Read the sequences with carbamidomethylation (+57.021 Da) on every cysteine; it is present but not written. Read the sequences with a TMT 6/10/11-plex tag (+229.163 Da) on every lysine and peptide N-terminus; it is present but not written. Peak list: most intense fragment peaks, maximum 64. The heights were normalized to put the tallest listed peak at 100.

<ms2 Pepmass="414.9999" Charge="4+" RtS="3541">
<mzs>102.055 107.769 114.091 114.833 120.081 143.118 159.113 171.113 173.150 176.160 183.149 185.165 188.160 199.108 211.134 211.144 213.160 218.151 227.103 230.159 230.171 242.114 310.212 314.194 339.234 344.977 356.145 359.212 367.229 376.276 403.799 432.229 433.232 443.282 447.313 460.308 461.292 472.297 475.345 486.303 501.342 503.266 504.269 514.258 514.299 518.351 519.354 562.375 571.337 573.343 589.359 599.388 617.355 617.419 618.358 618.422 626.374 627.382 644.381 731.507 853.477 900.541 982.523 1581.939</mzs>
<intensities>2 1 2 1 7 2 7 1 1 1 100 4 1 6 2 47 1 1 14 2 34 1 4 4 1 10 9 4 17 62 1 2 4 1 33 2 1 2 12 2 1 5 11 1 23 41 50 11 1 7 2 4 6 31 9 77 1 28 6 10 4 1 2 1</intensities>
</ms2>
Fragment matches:
102.055: imm. E
120.081: imm. F
230.171: tag ion
314.194: b3++
339.234: a1
356.145: int PEE
367.229: b1
376.276: y1
475.345: y2
486.303: a2
514.299: b2
562.375: y3
599.388: a3
627.382: b3
853.477: b5
982.523: b6
Hits:
1. HFLPEEISVK, very high, 99%
PTMs: only the fixed ones
Formula: C72[13C]8H127N15[15N]2O20
Error: +3.2 ppm
Intensity explained: 30%
Backbone bonds with an ion: 8 of 9
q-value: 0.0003
Source protein: Heat shock protein beta-6 (Hspb6, Q5EBG6)
Residues: 82-91
Residues whose order the peaks leave open: P4-E5

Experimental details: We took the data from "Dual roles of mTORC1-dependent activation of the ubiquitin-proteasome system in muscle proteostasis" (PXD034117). The biological material was derived from Mus musculus. The sample: material: skeletal muscle. Enzyme used for proteolysis: trypsin. The peptides were measured on Q Exactive HF.